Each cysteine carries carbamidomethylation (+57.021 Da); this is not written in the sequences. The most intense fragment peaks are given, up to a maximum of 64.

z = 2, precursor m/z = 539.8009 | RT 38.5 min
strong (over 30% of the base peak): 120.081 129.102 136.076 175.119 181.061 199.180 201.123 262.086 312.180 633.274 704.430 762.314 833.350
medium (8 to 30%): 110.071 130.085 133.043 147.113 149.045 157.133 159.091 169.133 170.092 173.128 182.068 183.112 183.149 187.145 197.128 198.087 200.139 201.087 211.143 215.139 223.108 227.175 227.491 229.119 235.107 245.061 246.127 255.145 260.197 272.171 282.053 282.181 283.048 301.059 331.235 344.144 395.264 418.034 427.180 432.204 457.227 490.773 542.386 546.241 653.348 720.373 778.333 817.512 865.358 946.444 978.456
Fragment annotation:
mz,ion
129.102,y1-H2O
130.085,y1-NH3
136.076,Imm-Y
147.113,y1
198.087,b2-CH4SO
245.061,b2-NH3
260.197,y2
262.086,b2
331.235,y3
704.430,y6
817.512,y7
Sequence: NM(+15.99)LYPLALK - 99%
Monoisotopic mass: 1077.5893 Da
Precursor error: -1.9 ppm
Share of listed intensity explained: 19%
Backbone bonds with an ion: 5 of 8
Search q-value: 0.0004
Order not fixed by the main ion series: N1-M2, Y4-L6
Likely interfering peptide: ILDDLTIAESNCPR (3+), giving y1 175.119, b2 227.175, y2 272.171, y3 432.204, b4 457.227, y5 633.274, y8 946.444

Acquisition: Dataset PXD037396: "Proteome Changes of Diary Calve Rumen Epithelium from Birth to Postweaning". The sample was prepared from Bos taurus. Sample conditions: strain: Holstein; material: rumen epithelium. The sample was digested using trypsin. Acquired on Q Exactive HF with HCD.